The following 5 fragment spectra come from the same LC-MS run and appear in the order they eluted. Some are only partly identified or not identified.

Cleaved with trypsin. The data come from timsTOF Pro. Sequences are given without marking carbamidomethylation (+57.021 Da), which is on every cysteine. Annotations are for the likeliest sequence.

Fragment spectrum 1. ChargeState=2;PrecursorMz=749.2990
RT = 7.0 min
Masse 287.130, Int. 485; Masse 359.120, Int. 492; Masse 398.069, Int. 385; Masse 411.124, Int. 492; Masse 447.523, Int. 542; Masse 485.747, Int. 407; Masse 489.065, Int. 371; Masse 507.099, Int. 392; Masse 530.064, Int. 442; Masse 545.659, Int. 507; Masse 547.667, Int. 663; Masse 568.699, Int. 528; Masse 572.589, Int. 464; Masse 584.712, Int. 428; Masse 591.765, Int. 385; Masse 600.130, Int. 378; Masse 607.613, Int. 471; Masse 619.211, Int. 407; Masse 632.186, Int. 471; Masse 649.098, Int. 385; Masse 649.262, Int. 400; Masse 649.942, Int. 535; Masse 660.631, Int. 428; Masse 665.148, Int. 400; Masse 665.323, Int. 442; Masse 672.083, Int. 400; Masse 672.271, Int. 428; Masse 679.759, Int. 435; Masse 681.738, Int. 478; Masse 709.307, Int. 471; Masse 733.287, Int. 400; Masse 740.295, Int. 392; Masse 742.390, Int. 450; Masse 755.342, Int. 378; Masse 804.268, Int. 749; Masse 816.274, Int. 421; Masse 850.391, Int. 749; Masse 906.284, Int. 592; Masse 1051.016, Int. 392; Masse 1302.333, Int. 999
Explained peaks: 850.391 -> y8, 359.120 -> b3, 816.274 -> b8-H2O, 740.295 -> parent-H2O(2+)
ID: DQDSDSDADTSSVR
Reliability: low

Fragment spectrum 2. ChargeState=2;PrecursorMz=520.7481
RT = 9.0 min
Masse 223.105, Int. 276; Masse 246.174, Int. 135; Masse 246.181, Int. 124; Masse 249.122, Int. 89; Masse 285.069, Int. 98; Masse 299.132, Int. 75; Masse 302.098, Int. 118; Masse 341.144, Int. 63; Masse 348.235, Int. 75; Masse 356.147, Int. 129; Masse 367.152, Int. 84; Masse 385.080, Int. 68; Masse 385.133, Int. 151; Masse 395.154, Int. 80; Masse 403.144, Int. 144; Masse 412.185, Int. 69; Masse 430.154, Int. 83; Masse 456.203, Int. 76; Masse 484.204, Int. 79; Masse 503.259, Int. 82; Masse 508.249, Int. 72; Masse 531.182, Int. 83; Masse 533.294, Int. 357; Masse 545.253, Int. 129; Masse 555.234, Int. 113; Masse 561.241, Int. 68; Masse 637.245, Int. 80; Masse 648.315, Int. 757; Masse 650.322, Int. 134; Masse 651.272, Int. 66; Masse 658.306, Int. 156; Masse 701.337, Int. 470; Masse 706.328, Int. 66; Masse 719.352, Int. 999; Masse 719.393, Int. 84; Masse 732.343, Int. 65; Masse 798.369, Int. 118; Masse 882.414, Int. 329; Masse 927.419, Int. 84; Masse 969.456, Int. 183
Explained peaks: 719.352 -> y7, 648.315 -> y6, 701.337 -> y7-H2O, 533.294 -> y5, 882.414 -> y8, 969.456 -> y9, 403.144 -> int DGET, 246.181 -> y2, 302.098 -> int DGE
ID: ASYADGETVK
Reliability: high

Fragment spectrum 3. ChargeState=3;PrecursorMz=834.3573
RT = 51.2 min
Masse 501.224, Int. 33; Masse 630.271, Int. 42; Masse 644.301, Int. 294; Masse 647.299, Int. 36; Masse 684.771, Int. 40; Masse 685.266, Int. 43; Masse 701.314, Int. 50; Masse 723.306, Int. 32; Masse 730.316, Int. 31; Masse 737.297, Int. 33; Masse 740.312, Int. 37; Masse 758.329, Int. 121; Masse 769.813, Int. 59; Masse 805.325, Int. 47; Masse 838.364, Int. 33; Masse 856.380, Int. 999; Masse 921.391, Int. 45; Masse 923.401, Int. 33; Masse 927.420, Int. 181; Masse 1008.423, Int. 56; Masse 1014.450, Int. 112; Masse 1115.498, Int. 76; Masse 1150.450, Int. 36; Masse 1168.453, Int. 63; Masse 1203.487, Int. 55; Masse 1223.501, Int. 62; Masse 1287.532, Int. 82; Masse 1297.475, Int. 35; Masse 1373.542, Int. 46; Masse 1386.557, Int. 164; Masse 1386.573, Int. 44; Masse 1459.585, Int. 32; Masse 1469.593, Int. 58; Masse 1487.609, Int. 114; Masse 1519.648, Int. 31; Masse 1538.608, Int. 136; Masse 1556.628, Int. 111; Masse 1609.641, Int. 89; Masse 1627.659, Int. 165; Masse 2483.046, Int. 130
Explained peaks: 856.380 -> y7, 644.301 -> y5, 927.420 -> y8, 1627.659 -> b14-H2O, 1386.557 -> b11, 758.329 -> b6, 1487.609 -> b12, 1014.450 -> y9, 1556.628 -> b13-H2O, 1115.498 -> y10, 1168.453 -> b9, 1469.593 -> b12-H2O, 1008.423 -> b8, 701.314 -> int PDPEYV, 921.391 -> b7, 685.266 -> b11-NH3(2+), 630.271 -> b5, 684.771 -> b11-H2O(2+), 740.312 -> b6-H2O, 1150.450 -> b9-H2O, 501.224 -> b4, 838.364 -> y7-H2O
ID: NKEEEQYSCFATSAPDPEYVH
Reliability: high

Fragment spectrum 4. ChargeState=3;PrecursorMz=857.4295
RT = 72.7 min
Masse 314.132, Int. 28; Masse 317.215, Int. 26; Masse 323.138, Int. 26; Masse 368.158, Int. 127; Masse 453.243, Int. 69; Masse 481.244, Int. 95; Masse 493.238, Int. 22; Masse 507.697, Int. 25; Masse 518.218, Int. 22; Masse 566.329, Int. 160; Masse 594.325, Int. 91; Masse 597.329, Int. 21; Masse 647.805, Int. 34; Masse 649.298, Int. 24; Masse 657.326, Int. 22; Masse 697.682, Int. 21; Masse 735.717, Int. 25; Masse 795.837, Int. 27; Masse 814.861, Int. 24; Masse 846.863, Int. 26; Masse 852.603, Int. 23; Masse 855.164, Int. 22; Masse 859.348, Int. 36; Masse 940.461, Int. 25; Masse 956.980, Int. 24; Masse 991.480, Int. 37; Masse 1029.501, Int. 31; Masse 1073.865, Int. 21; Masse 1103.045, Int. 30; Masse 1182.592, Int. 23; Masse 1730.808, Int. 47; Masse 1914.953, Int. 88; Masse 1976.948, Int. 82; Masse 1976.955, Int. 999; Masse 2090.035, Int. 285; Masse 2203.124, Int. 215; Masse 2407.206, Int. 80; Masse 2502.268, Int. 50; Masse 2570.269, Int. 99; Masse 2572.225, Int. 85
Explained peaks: 1976.955 -> y17, 2090.035 -> y18, 2203.124 -> y19, 566.329 -> a5, 368.158 -> b3, 2570.269 -> parent, 481.244 -> b4, 594.325 -> b5, 2407.206 -> y21, 647.805 -> y11(2+), 314.132 -> int PES, 317.215 -> y3, 940.461 -> y16(2+)
ID: YGFLLPESQIKPTCEETM[Oxidation]LAVK
Reliability: fairly high

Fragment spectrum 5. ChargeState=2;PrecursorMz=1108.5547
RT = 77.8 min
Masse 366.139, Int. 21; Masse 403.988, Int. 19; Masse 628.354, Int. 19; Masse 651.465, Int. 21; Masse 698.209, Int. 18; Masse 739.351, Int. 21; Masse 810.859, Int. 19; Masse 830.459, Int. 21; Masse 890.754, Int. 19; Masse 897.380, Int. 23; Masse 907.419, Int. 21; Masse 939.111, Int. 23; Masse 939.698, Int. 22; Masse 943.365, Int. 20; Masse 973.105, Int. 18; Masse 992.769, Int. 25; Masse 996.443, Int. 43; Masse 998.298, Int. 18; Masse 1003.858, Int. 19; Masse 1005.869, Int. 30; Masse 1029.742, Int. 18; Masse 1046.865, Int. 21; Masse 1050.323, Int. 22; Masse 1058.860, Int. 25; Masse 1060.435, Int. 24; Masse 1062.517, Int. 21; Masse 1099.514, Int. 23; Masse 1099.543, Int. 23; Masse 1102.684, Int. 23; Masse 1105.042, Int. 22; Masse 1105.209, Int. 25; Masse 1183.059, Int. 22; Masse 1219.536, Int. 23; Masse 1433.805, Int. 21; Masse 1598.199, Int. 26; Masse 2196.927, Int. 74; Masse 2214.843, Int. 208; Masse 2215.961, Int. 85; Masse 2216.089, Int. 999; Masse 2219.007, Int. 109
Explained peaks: 2216.089 -> parent, 996.443 -> b9, 897.380 -> b8, 1099.543 -> parent-H2O(2+)
ID: SPEDEPEIVSTPNFVVEVTK
Reliability: low